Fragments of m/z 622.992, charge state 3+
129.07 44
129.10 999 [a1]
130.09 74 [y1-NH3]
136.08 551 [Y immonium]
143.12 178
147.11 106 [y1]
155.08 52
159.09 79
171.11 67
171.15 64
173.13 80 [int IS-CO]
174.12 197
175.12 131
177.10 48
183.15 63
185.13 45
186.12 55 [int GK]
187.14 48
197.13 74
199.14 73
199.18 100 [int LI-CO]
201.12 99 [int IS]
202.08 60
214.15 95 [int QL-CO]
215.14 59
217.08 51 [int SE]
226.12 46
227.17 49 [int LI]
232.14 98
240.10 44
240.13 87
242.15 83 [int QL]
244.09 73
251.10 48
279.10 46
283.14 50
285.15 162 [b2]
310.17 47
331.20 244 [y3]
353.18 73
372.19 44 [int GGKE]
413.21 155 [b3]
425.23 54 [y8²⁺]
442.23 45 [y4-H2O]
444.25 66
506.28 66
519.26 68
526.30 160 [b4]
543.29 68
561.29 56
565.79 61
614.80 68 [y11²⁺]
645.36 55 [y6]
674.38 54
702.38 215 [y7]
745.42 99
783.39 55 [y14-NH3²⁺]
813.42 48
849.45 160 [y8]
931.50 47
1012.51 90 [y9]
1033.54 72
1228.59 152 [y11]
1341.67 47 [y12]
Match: (cam)-VQQLISEYFGGKEPSK (prob. 0.70)
Measured neutral mass: 1865.954 Da

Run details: Material from Phaeodactylum tricornutum was analysed. The sample: material: cells. Proteolytic enzyme: trypsin. Tandem mass spectra were obtained on Q Exactive Plus.